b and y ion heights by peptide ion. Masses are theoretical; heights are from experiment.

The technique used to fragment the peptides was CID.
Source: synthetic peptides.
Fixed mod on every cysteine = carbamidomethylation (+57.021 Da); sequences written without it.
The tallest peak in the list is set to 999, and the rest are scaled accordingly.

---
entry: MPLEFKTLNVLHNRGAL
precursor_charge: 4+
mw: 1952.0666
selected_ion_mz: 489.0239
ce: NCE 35
mzs: [203.139, 208.634, 223.126, 229.101, 260.160, 260.821, 265.656, 293.843, 334.185, 342.185, 390.727, 403.235, 416.262, 424.223, 440.262, 445.933, 471.227, 480.765, 494.956, 497.283, 513.278, 530.305, 537.970, 553.825, 565.312, 575.665, 584.319, 587.320, 604.349, 608.016, 618.296, 643.862, 667.363, 668.396, 741.931, 746.391, 780.448, 806.452, 847.438, 847.464, 862.994, 879.516, 960.522, 1173.634]
intensities: [1, 1, 1, 3, 1, 2, 1, 1, 6, 4, 4, 8, 3, 7, 20, 15, 84, 14, 12, 8, 3, 11, 9, 8, 11, 80, 5, 6, 22, 999, 16, 3, 62, 32, 8, 6, 4, 16, 2, 2, 5, 1, 1, 1]
ion: ["y2", "y4^2", "y6^3", "b2", "y3", "y7^3", "y5^2", "y8^3", "y6^2", "b3", "y7^2", "y11^3", "y4", "b7^2", "y8^2", "y12^3", "b4", "b8^2", "y13^3", "y9^2", "b13^3", "y5", "y14^3", "y10^2", "b14^3", "y15^3", "b15^3", "b10^2", "y11^2", "y16^3", "b5", "b11^2", "y6", "y12^2", "y13^2", "b6", "y7", "y14^2", "b7", "b14^2", "y15^2", "y8", "b8", "b10"]

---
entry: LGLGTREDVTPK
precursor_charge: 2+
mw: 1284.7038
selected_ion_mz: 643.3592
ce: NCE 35
mzs: [244.166, 284.197, 299.687, 341.218, 345.213, 421.722, 422.730, 442.266, 444.282, 471.256, 501.764, 521.780, 558.306, 559.309, 570.306, 586.817, 598.367, 688.351, 727.410, 842.437, 844.452, 941.505, 945.500, 1002.521, 1042.553, 1115.605, 1139.605, 1172.627]
intensities: [332, 5, 1, 3, 71, 3, 1, 1, 291, 3, 22, 17, 45, 36, 24, 47, 18, 13, 42, 999, 22, 152, 8, 23, 778, 4, 9, 1]
ion: ["y2", "b3", "b6^2", "b4", "y3", "b8^2", "y7^2", "b5", "y4", "b9^2", "y9^2", "b10^2", "y10^2", "y5", "b11^2", "y11^2", "b6", "y6", "b7", "b8", "y7", "b9", "y8", "y9", "b10", "y10", "b11", "y11"]

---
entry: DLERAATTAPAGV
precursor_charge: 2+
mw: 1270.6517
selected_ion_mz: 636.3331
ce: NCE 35
mzs: [229.118, 246.145, 343.198, 358.161, 379.196, 414.235, 429.719, 465.238, 513.764, 514.262, 515.282, 522.278, 549.283, 577.794, 585.299, 616.330, 656.336, 687.367, 757.384, 758.404, 858.432, 914.505, 929.469, 1026.521, 1043.548, 1097.559, 1154.580, 1156.632]
intensities: [2, 13, 655, 3, 1, 304, 1, 24, 78, 78, 88, 15, 134, 189, 23, 155, 205, 17, 137, 52, 353, 9, 999, 2, 8, 34, 11, 1]
ion: ["b2", "y3", "y4", "b3", "b7^2", "y5", "b8^2", "b9^2", "b10^2", "b4", "y6", "y11^2", "b11^2", "b12^2", "b5", "y7", "b6", "y8", "b7", "y9", "b8", "y10", "b9", "b10", "y11", "b11", "b12", "y12"]

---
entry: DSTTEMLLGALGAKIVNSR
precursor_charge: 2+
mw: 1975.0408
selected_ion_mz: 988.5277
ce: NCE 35
mzs: [304.114, 376.194, 405.162, 475.262, 479.296, 534.204, 543.325, 588.346, 599.867, 656.409, 665.245, 716.441, 721.929, 751.400, 778.329, 786.451, 787.478, 836.974, 844.500, 887.498, 891.413, 901.472, 931.014, 948.434, 957.584, 1019.471, 1028.621, 1085.643, 1132.555, 1189.577, 1198.727, 1260.614, 1311.811, 1388.709, 1442.851, 1501.793, 1571.894, 1600.861, 1672.941, 1714.904, 1773.989, 1801.936]
intensities: [1, 34, 4, 94, 4, 18, 23, 119, 34, 39, 38, 132, 84, 6, 69, 28, 131, 63, 610, 42, 47, 7, 259, 64, 385, 72, 226, 999, 28, 18, 497, 19, 175, 7, 68, 61, 20, 30, 4, 13, 1, 6]
ion: ["b3", "y3", "b4", "y4", "y9^2", "b5", "y11^2", "y5", "y12^2", "y13^2", "b6", "y6", "y14^2", "b15^2", "b7", "y15^2", "y7", "y16^2", "y8", "y17^2", "b8", "b18^2", "y18^2", "b9", "y9", "b10", "y10", "y11", "b11", "b12", "y12", "b13", "y13", "b14", "y14", "b15", "y15", "b16", "y16", "b17", "y17", "b18"]

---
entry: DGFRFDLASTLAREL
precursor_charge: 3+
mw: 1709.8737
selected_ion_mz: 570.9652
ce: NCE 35
mzs: [173.056, 209.126, 261.145, 301.187, 312.150, 320.124, 351.711, 395.227, 417.246, 426.206, 461.725, 476.225, 487.287, 488.283, 505.241, 544.801, 555.764, 601.367, 612.306, 618.335, 623.294, 647.825, 696.386, 702.414, 725.875, 738.321, 769.920, 789.446, 790.397, 798.431, 851.405, 860.484, 922.442, 973.568, 1009.474, 1088.595, 1110.521, 1223.605, 1235.663]
intensities: [5, 1, 20, 26, 8, 2, 36, 79, 157, 25, 146, 18, 20, 999, 168, 39, 155, 210, 720, 4, 7, 117, 5, 77, 310, 22, 2, 117, 642, 13, 36, 8, 66, 1, 36, 1, 34, 1, 1]
ion: ["b2", "y3^2", "y2", "y5^2", "b5^2", "b3", "y6^2", "y7^2", "y3", "b7^2", "b8^2", "b4", "y9^2", "y4", "b9^2", "y10^2", "b10^2", "y5", "b11^2", "y11^2", "b5", "b12^2", "y12^2", "y6", "b13^2", "b6", "y13^2", "y7", "b14^2", "y14^2", "b7", "y8", "b8", "y9", "b9", "y10", "b10", "b11", "y11"]

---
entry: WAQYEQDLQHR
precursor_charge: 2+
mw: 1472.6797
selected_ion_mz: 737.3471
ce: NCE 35
mzs: [258.124, 312.178, 334.677, 386.182, 398.707, 440.236, 463.228, 544.760, 549.246, 553.320, 608.789, 644.307, 650.291, 668.347, 678.288, 796.406, 806.347, 921.374, 925.449, 1034.458, 1088.512, 1162.516, 1216.571, 1287.608, 1299.575]
intensities: [76, 280, 2, 250, 10, 344, 9, 103, 105, 637, 606, 467, 71, 402, 145, 713, 61, 225, 762, 88, 999, 109, 159, 38, 157]
ion: ["b2", "y2", "y5^2", "b3", "y6^2", "y3", "y7^2", "y8^2", "b4", "y4", "y9^2", "y10^2", "b10^2", "y5", "b5", "y6", "b6", "b7", "y7", "b8", "y8", "b9", "y9", "y10", "b10"]

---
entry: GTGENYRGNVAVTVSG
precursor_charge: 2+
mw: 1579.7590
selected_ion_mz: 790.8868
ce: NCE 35
mzs: [262.140, 345.140, 363.187, 418.188, 459.183, 462.256, 475.210, 480.267, 533.293, 560.263, 609.797, 622.247, 632.361, 660.321, 683.341, 709.855, 746.404, 753.371, 762.376, 778.348, 803.426, 835.369, 949.412, 959.527, 1048.481, 1119.518, 1122.590, 1218.586, 1236.633, 1319.634, 1365.676, 1418.702, 1422.697]
intensities: [29, 50, 167, 14, 17, 70, 8, 13, 71, 60, 145, 33, 35, 594, 128, 914, 96, 999, 79, 41, 5, 20, 51, 38, 299, 236, 16, 967, 25, 111, 2, 8, 1]
ion: ["y3", "b4", "y4", "b8^2", "b5", "y5", "b9^2", "y10^2", "y6", "b11^2", "b12^2", "b6", "y7", "b13^2", "y13^2", "b14^2", "y8", "b15^2", "y15^2", "b7", "y9", "b8", "b9", "y10", "b10", "b11", "y11", "b12", "y12", "b13", "y13", "b14", "y14"]

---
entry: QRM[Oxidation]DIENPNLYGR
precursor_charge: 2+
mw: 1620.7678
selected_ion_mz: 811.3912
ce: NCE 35
mzs: [232.140, 285.167, 360.195, 395.182, 395.204, 417.217, 432.202, 452.203, 508.288, 538.280, 547.229, 557.751, 595.794, 614.293, 622.331, 660.313, 669.311, 719.383, 724.335, 747.362, 789.356, 833.426, 903.399, 962.469, 1000.452, 1075.553, 1114.495, 1190.580, 1227.579, 1337.615, 1390.642, 1447.663, 1493.717]
intensities: [14, 59, 18, 59, 59, 7, 34, 17, 52, 10, 346, 32, 2, 44, 44, 76, 23, 300, 42, 184, 497, 687, 83, 141, 39, 999, 36, 90, 77, 84, 15, 51, 6]
ion: ["y2", "b2", "y6^2", "b6^2", "y3", "y7^2", "b3", "b7^2", "y4", "y9^2", "b4", "b9^2", "y10^2", "b10^2", "y5", "b5", "y11^2", "y6", "b12^2", "y12^2", "b6", "y7", "b7", "y8", "b8", "y9", "b9", "y10", "b10", "y11", "b11", "b12", "y12"]

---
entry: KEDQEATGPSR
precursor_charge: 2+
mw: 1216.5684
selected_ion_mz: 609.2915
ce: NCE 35
mzs: [175.119, 258.145, 262.151, 351.159, 359.180, 359.204, 373.172, 416.225, 423.209, 430.193, 501.230, 517.273, 522.236, 588.310, 630.273, 701.310, 717.353, 802.358, 845.411, 859.379, 960.438, 1043.464, 1089.481]
intensities: [65, 62, 72, 18, 26, 63, 271, 203, 15, 24, 218, 220, 33, 999, 49, 63, 147, 54, 594, 20, 358, 70, 358]
ion: ["y1", "b2", "y2", "b6^2", "y7^2", "y3", "b3", "y4", "y8^2", "b8^2", "b4", "y5", "b10^2", "y6", "b5", "b6", "y7", "b7", "y8", "b8", "y9", "b10", "y10"]

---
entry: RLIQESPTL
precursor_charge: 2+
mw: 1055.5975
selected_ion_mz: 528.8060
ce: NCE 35
mzs: [233.150, 256.171, 270.192, 330.202, 364.208, 383.277, 412.735, 417.234, 463.259, 511.335, 546.277, 640.378, 674.336, 727.410, 787.420, 824.462, 900.504, 925.510]
intensities: [95, 2, 31, 768, 8, 190, 123, 338, 869, 759, 66, 404, 134, 999, 26, 95, 3, 232]
ion: ["y2", "b4^2", "b2", "y3", "b6^2", "b3", "b7^2", "y4", "b8^2", "b4", "y5", "b5", "y6", "b6", "y7", "b7", "y8", "b8"]

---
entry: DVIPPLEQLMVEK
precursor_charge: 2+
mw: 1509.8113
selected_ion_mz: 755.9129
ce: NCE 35
mzs: [215.103, 276.155, 328.187, 375.224, 425.239, 495.270, 506.264, 522.292, 543.797, 592.323, 619.348, 635.376, 648.865, 698.399, 747.407, 764.419, 876.450, 892.477, 989.534, 1005.562, 1086.586, 1136.602, 1183.639, 1235.670, 1296.723, 1364.713]
intensities: [4, 2, 24, 3, 2, 1, 3, 1, 2, 999, 1, 2, 65, 1, 3, 1, 5, 1, 1, 3, 15, 6, 206, 6, 4, 3]
ion: ["b2", "y2", "b3", "y3", "b4", "y8^2", "y4", "b5", "y9^2", "y10^2", "y5", "b6", "y11^2", "y12^2", "y6", "b7", "y7", "b8", "y8", "b9", "y9", "b10", "y10", "b11", "y11", "b12"]

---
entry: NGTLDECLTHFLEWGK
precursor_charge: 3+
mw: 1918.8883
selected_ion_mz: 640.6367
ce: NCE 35
mzs: [172.072, 195.610, 204.134, 260.132, 273.119, 386.203, 390.208, 390.214, 458.737, 501.230, 509.261, 519.256, 565.803, 571.251, 630.273, 632.340, 645.819, 701.327, 710.340, 765.848, 767.853, 779.409, 790.304, 824.395, 874.919, 887.399, 903.388, 903.430, 916.468, 1004.435, 1017.515, 1130.599]
intensities: [2, 2, 6, 7, 23, 13, 52, 52, 103, 35, 61, 41, 61, 81, 75, 109, 27, 35, 201, 20, 728, 37, 17, 999, 143, 23, 123, 123, 11, 16, 15, 4]
ion: ["b2", "y3^2", "y2", "y4^2", "b3", "b4", "y6^2", "y3", "y7^2", "b5", "y8^2", "y4", "y9^2", "b10^2", "b6", "y5", "y10^2", "b12^2", "y11^2", "b13^2", "y12^2", "y6", "b7", "y13^2", "y14^2", "b15^2", "b8", "y15^2", "y7", "b9", "y8", "y9"]

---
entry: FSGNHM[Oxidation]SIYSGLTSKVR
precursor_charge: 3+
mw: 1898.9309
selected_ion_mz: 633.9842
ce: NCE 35
mzs: [235.108, 245.161, 272.119, 274.187, 292.129, 295.685, 352.227, 380.737, 389.153, 402.282, 406.172, 424.253, 445.695, 489.314, 505.785, 527.227, 543.231, 562.327, 570.743, 590.362, 605.843, 655.795, 690.266, 703.446, 706.319, 747.890, 749.835, 760.468, 777.298, 813.883, 847.500, 863.417, 876.939, 890.383, 1010.563, 1053.446, 1123.647, 1140.478, 1197.499, 1210.679, 1310.583, 1357.714, 1411.631, 1498.663]
intensities: [62, 45, 113, 109, 24, 94, 62, 153, 70, 123, 59, 277, 93, 447, 273, 171, 186, 272, 431, 999, 453, 165, 108, 202, 155, 231, 181, 519, 249, 258, 460, 129, 218, 217, 251, 84, 22, 26, 46, 15, 26, 1, 5, 7]
ion: ["b2", "y4^2", "b5^2", "y2", "b3", "y5^2", "y6^2", "y7^2", "b7^2", "y3", "b4", "y8^2", "b8^2", "y4", "y9^2", "b9^2", "b5", "y10^2", "b10^2", "y5", "y11^2", "b12^2", "b6", "y6", "b13^2", "y13^2", "b14^2", "y7", "b7", "b15^2", "y8", "b16^2", "y16^2", "b8", "y9", "b9", "y10", "b10", "b11", "y11", "b12", "y12", "b13", "b14"]